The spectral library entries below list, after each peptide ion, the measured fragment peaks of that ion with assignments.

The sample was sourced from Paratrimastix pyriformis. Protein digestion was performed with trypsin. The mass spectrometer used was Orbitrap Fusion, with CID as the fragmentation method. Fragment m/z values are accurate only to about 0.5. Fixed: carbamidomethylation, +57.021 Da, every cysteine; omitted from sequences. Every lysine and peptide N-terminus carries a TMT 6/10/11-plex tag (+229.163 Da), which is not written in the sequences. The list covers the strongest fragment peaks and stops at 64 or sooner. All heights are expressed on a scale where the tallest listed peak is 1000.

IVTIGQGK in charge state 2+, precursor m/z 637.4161
<peak mz="230.2" i="432"/>,
<peak mz="231.0" i="25"/>,
<peak mz="315.3" i="259"/> [a1],
<peak mz="342.2" i="48"/>,
<peak mz="343.3" i="590"/> [b1],
<peak mz="344.1" i="28"/>,
<peak mz="376.4" i="80"/> [y1],
<peak mz="414.4" i="91"/> [a2],
<peak mz="433.4" i="288"/> [y2],
<peak mz="442.4" i="560"/> [b2],
<peak mz="450.3" i="46"/>,
<peak mz="485.8" i="47"/>,
<peak mz="486.5" i="31"/>,
<peak mz="499.4" i="70"/>,
<peak mz="524.3" i="24"/>,
<peak mz="525.4" i="286"/> [b3-H2O],
<peak mz="543.4" i="538"/> [b3],
<peak mz="544.4" i="51"/>,
<peak mz="552.6" i="69"/>,
<peak mz="560.2" i="54"/>,
<peak mz="561.3" i="142"/> [y3],
<peak mz="567.3" i="22"/>,
<peak mz="602.6" i="23"/>,
<peak mz="604.6" i="29"/>,
<peak mz="606.5" i="36"/>,
<peak mz="610.7" i="33"/>,
<peak mz="612.4" i="33"/>,
<peak mz="615.3" i="106"/>,
<peak mz="616.2" i="25"/>,
<peak mz="617.4" i="21"/>,
<peak mz="618.4" i="996"/> [y4],
<peak mz="619.3" i="67"/> [y4 isotope],
<peak mz="620.5" i="26"/>,
<peak mz="621.4" i="61"/>,
<peak mz="622.9" i="26"/>,
<peak mz="626.1" i="24"/>,
<peak mz="628.6" i="496"/> [p-H2O++],
<peak mz="656.4" i="259"/> [b4],
<peak mz="657.3" i="27"/> [b4 isotope],
<peak mz="660.5" i="46"/>,
<peak mz="713.4" i="167"/> [b5],
<peak mz="729.1" i="26"/>,
<peak mz="730.6" i="54"/>,
<peak mz="731.4" i="351"/> [y5],
<peak mz="779.7" i="23"/>,
<peak mz="813.6" i="34"/> [a6],
<peak mz="815.1" i="28"/>,
<peak mz="828.5" i="33"/>,
<peak mz="832.5" i="821"/> [y6],
<peak mz="833.6" i="68"/> [y6 isotope],
<peak mz="841.6" i="195"/> [b6],
<peak mz="892.3" i="28"/>,
<peak mz="898.6" i="50"/> [b7],
<peak mz="916.6" i="53"/>,
<peak mz="931.7" i="1000"/> [y7],
<peak mz="940.8" i="29"/>,
<peak mz="1044.8" i="158"/>,
<peak mz="1101.8" i="44"/>,
<peak mz="1115.8" i="86"/>,
<peak mz="1116.9" i="156"/>,
<peak mz="1117.8" i="112"/>,
<peak mz="1118.8" i="373"/>,
<peak mz="1119.8" i="388"/>,
<peak mz="1121.3" i="29"/>
Reliability: 99%

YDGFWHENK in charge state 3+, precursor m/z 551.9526
<peak mz="159.1" i="47"/> [W immonium],
<peak mz="222.2" i="42"/>,
<peak mz="230.2" i="168"/>,
<peak mz="249.2" i="45"/>,
<peak mz="267.2" i="59"/>,
<peak mz="376.3" i="191"/> [y1],
<peak mz="378.8" i="443"/> [y4++],
<peak mz="379.4" i="62"/>,
<peak mz="453.9" i="65"/>,
<peak mz="457.4" i="51"/>,
<peak mz="463.2" i="104"/>,
<peak mz="471.8" i="71"/> [y5++],
<peak mz="473.3" i="87"/> [y2-NH3],
<peak mz="475.3" i="42"/>,
<peak mz="476.3" i="47"/>,
<peak mz="481.7" i="66"/>,
<peak mz="489.3" i="50"/>,
<peak mz="490.4" i="1000"/> [y2],
<peak mz="495.7" i="81"/>,
<peak mz="499.3" i="42"/>,
<peak mz="503.2" i="91"/>,
<peak mz="504.3" i="498"/>,
<peak mz="505.0" i="74"/>,
<peak mz="506.2" i="55"/>,
<peak mz="507.3" i="67"/>,
<peak mz="508.2" i="340"/> [b2],
<peak mz="509.2" i="63"/> [b2 isotope],
<peak mz="517.1" i="143"/>,
<peak mz="518.3" i="515"/> [b6++],
<peak mz="519.3" i="177"/>,
<peak mz="530.5" i="101"/>,
<peak mz="531.4" i="63"/>,
<peak mz="534.3" i="65"/>,
<peak mz="537.0" i="64"/>,
<peak mz="540.2" i="83"/>,
<peak mz="542.7" i="42"/>,
<peak mz="543.8" i="56"/>,
<peak mz="546.1" i="671"/>,
<peak mz="547.2" i="52"/>,
<peak mz="561.4" i="75"/>,
<peak mz="565.2" i="102"/> [b3],
<peak mz="568.8" i="83"/>,
<peak mz="573.8" i="428"/> [y7++],
<peak mz="575.3" i="86"/>,
<peak mz="582.7" i="676"/> [b7++],
<peak mz="583.6" i="45"/>,
<peak mz="601.3" i="69"/> [y3-H2O],
<peak mz="602.4" i="45"/>,
<peak mz="618.3" i="62"/>,
<peak mz="619.3" i="968"/> [y3],
<peak mz="620.5" i="124"/> [y3 isotope],
<peak mz="631.3" i="50"/>,
<peak mz="640.0" i="292"/> [b8++],
<peak mz="648.8" i="54"/>,
<peak mz="684.4" i="71"/>,
<peak mz="712.3" i="401"/> [b4],
<peak mz="713.3" i="71"/> [b4 isotope],
<peak mz="748.8" i="389"/>,
<peak mz="749.8" i="100"/>,
<peak mz="756.5" i="144"/> [y4],
<peak mz="760.4" i="42"/>,
<peak mz="870.3" i="69"/>,
<peak mz="898.5" i="686"/> [b5],
<peak mz="900.2" i="68"/>
Reliability: 99%

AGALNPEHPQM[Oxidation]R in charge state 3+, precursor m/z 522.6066
<peak mz="175.1" i="16"/>,
<peak mz="199.1" i="13"/>,
<peak mz="227.2" i="32"/>,
<peak mz="230.3" i="21"/>,
<peak mz="248.2" i="21"/>,
<peak mz="274.3" i="20"/>,
<peak mz="301.6" i="20"/>,
<peak mz="304.1" i="15"/>,
<peak mz="310.7" i="22"/>,
<peak mz="333.8" i="26"/>,
<peak mz="342.8" i="76"/>,
<peak mz="358.2" i="17"/> [b2],
<peak mz="364.1" i="17"/>,
<peak mz="377.3" i="28"/> [b6++],
<peak mz="416.1" i="15"/>,
<peak mz="419.0" i="47"/>,
<peak mz="423.8" i="45"/>,
<peak mz="429.3" i="69"/> [b3],
<peak mz="433.3" i="99"/>,
<peak mz="437.7" i="53"/>,
<peak mz="442.1" i="27"/>,
<peak mz="447.1" i="20"/>,
<peak mz="448.9" i="29"/>,
<peak mz="455.8" i="206"/> [y7++],
<peak mz="462.7" i="36"/>,
<peak mz="465.3" i="54"/>,
<peak mz="470.0" i="19"/>,
<peak mz="471.8" i="48"/>,
<peak mz="472.5" i="25"/>,
<peak mz="483.3" i="89"/>,
<peak mz="484.3" i="20"/>,
<peak mz="487.5" i="20"/>,
<peak mz="490.2" i="27"/>,
<peak mz="491.5" i="170"/>,
<peak mz="495.5" i="66"/>,
<peak mz="496.3" i="87"/>,
<peak mz="500.4" i="29"/>,
<peak mz="501.4" i="1000"/> [b8-H2O++],
<peak mz="504.5" i="50"/>,
<peak mz="505.9" i="26"/>,
<peak mz="506.8" i="23"/>,
<peak mz="507.8" i="30"/>,
<peak mz="508.9" i="27"/>,
<peak mz="510.4" i="271"/> [b8++],
<peak mz="511.4" i="21"/>,
<peak mz="513.6" i="116"/>,
<peak mz="516.8" i="92"/> [p-H2O+++],
<peak mz="542.4" i="65"/> [b4],
<peak mz="546.8" i="26"/>,
<peak mz="547.4" i="242"/> [y4],
<peak mz="608.5" i="34"/>,
<peak mz="614.5" i="19"/>,
<peak mz="620.3" i="55"/>,
<peak mz="656.4" i="330"/> [b5],
<peak mz="657.5" i="63"/> [b5 isotope],
<peak mz="684.4" i="169"/> [y5],
<peak mz="685.4" i="21"/> [y5 isotope],
<peak mz="695.9" i="16"/>,
<peak mz="741.4" i="19"/>,
<peak mz="882.5" i="140"/> [b7],
<peak mz="883.6" i="22"/> [b7 isotope],
<peak mz="888.5" i="15"/>,
<peak mz="890.3" i="15"/>,
<peak mz="910.5" i="21"/> [y7]
Reliability: 99%

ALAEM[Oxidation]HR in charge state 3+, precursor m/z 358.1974
<peak mz="110.1" i="14"/>,
<peak mz="156.8" i="17"/>,
<peak mz="175.2" i="49"/> [y1],
<peak mz="188.7" i="11"/>,
<peak mz="189.6" i="21"/>,
<peak mz="198.3" i="51"/>,
<peak mz="230.2" i="126"/> [y3++],
<peak mz="253.8" i="32"/>,
<peak mz="255.4" i="17"/>,
<peak mz="269.1" i="57"/>,
<peak mz="277.1" i="11"/>,
<peak mz="285.7" i="35"/> [y4-H2O++],
<peak mz="294.8" i="21"/> [y4++],
<peak mz="298.4" i="14"/>,
<peak mz="301.3" i="27"/> [b1],
<peak mz="308.1" i="20"/>,
<peak mz="312.2" i="72"/> [y2],
<peak mz="313.2" i="12"/>,
<peak mz="328.0" i="16"/>,
<peak mz="330.9" i="118"/>,
<peak mz="337.0" i="1000"/>,
<peak mz="337.6" i="42"/>,
<peak mz="338.2" i="17"/>,
<peak mz="342.9" i="11"/>,
<peak mz="349.5" i="12"/>,
<peak mz="352.3" i="164"/> [p-H2O+++],
<peak mz="373.2" i="15"/>,
<peak mz="395.3" i="46"/>,
<peak mz="400.3" i="20"/>,
<peak mz="414.3" i="121"/> [b2],
<peak mz="415.2" i="19"/> [b2 isotope],
<peak mz="417.9" i="11"/>,
<peak mz="426.8" i="11"/>,
<peak mz="435.7" i="10"/>,
<peak mz="437.1" i="20"/>,
<peak mz="441.4" i="11"/>,
<peak mz="449.9" i="34"/> [b6++],
<peak mz="459.0" i="123"/>,
<peak mz="460.1" i="12"/>,
<peak mz="472.5" i="13"/>,
<peak mz="485.4" i="134"/> [b3],
<peak mz="486.4" i="17"/> [b3 isotope],
<peak mz="506.4" i="14"/>,
<peak mz="524.3" i="12"/>,
<peak mz="536.3" i="17"/>,
<peak mz="537.5" i="31"/>,
<peak mz="570.2" i="12"/>,
<peak mz="588.3" i="25"/> [y4],
<peak mz="614.3" i="97"/> [b4],
<peak mz="615.4" i="16"/> [b4 isotope],
<peak mz="761.4" i="12"/>
Reliability: 99%